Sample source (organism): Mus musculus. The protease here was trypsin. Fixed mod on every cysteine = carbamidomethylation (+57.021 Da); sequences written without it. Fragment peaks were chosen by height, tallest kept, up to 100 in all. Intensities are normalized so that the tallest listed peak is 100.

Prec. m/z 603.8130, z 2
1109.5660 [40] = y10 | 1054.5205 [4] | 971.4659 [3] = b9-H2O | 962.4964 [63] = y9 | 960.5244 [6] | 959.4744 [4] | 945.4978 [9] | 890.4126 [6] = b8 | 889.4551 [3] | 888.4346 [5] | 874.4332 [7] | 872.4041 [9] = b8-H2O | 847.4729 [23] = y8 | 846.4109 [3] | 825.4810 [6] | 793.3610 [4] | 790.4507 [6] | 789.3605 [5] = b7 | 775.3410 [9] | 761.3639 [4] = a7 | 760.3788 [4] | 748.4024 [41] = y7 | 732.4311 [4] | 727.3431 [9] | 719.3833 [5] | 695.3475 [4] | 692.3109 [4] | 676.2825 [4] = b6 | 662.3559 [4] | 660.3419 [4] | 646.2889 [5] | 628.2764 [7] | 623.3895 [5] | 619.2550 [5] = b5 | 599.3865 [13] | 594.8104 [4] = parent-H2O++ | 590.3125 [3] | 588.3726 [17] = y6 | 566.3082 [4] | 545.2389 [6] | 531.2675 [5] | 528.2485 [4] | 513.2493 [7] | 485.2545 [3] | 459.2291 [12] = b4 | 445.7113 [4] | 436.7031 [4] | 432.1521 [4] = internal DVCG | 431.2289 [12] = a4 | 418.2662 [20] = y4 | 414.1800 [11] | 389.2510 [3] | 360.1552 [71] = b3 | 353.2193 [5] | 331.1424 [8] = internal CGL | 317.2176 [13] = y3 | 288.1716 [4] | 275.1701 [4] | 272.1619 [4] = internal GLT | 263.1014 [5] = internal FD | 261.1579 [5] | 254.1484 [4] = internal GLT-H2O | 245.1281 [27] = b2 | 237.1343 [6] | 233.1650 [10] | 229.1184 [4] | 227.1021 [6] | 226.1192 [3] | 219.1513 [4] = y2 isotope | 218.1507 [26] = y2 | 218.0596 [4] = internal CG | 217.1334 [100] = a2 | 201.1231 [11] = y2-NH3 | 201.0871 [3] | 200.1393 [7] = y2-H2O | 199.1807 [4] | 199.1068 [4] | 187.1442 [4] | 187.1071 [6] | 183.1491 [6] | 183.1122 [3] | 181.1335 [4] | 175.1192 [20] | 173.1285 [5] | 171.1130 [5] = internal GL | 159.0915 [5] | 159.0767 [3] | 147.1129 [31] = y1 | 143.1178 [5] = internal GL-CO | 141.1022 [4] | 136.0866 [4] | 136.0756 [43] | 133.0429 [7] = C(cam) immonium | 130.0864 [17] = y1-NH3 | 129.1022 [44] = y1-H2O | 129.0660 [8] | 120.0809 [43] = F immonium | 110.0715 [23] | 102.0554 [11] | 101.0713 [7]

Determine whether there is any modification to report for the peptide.
The answer is no.

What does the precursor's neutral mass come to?
With 1.00728 as the proton mass, (m/z − 1.00728) × 2 = 1205.611 Da.

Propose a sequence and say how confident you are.
#1 PFDVCGLTVAK 0.99

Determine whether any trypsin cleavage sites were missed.
Zero.

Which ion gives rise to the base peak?
m/z 217.1334 is assigned as a2, that is, the first 2 residues (PF), charge 1+, minus CO.

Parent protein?
UDP-glucuronosyltransferase 1A7 (Ugt1a7, Q6ZQM8), residues 150 to 160.